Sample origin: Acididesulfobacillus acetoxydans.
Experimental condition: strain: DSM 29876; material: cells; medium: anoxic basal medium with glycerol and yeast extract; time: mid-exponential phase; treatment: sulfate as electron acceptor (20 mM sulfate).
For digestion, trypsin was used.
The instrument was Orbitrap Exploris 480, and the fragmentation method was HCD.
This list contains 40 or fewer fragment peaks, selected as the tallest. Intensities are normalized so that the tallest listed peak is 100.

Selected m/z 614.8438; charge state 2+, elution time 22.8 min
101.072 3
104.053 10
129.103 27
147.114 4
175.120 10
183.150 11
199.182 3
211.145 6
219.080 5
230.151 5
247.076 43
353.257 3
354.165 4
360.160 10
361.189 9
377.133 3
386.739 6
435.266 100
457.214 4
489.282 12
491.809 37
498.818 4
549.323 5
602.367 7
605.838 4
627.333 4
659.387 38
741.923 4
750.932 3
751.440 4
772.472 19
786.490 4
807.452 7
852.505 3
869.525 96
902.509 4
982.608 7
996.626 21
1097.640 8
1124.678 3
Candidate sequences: {"MDLPLGIKGER": "very strong"}
Modifications: none
Formula: C53H93N15O16S
Monoisotopic mass: 1227.6645 Da
Precursor error: +6.9 ppm
Matched intensity: 80%
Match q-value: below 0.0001
Observed mass: 1227.673 Da
Residues the ladder does not order: G9-E10
Peak identities: 104.053 imm M, 175.120 y1, 183.150 internal-LP-28, 211.145 internal-LP, 219.080 a2, 247.076 b2, 360.160 b3, 361.189 y3, 386.739 y7(2+), 435.266 y8(2+), 457.214 b4, 489.282 y4, 491.809 y9(2+), 549.323 y10(2+), 602.367 y5, 605.838 prec-18(2+), 659.387 y6, 772.472 y7, 852.505 y8-17, 869.525 y8, 982.608 y9, 1097.640 y10